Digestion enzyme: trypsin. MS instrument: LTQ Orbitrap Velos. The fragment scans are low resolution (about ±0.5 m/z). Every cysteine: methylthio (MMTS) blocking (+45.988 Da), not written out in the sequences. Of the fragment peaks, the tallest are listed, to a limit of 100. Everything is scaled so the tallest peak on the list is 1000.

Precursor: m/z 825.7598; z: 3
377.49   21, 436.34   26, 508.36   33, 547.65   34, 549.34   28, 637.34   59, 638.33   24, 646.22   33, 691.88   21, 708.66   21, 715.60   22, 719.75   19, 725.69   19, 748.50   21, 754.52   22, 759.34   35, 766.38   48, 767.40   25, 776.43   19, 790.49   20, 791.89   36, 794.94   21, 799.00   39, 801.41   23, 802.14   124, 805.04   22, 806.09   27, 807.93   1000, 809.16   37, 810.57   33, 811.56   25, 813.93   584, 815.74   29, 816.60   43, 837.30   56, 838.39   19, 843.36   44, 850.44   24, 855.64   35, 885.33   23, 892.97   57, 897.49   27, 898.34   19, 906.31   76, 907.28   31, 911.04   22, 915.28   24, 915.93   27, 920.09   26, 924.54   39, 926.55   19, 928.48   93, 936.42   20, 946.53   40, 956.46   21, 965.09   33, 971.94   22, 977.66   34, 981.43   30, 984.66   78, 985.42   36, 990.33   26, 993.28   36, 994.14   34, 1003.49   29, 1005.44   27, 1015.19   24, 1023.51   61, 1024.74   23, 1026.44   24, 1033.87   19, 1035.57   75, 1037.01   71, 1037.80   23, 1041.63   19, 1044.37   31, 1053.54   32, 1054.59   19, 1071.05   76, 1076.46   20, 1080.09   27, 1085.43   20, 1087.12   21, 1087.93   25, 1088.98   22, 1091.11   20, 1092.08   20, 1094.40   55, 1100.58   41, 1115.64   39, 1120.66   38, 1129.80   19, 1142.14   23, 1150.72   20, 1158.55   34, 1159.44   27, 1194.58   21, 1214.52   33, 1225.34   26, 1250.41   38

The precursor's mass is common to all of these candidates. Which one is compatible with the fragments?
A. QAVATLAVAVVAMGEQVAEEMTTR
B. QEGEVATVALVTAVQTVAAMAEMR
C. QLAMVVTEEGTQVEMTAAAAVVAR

Best fit: A

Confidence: 99%
Peaks accounted for:
754.52,b8
766.38,y6
767.40,y6 isotope
837.30,y7
838.39,y7 isotope
924.54,b10
936.42,y8
1023.51,b11
1250.41,y11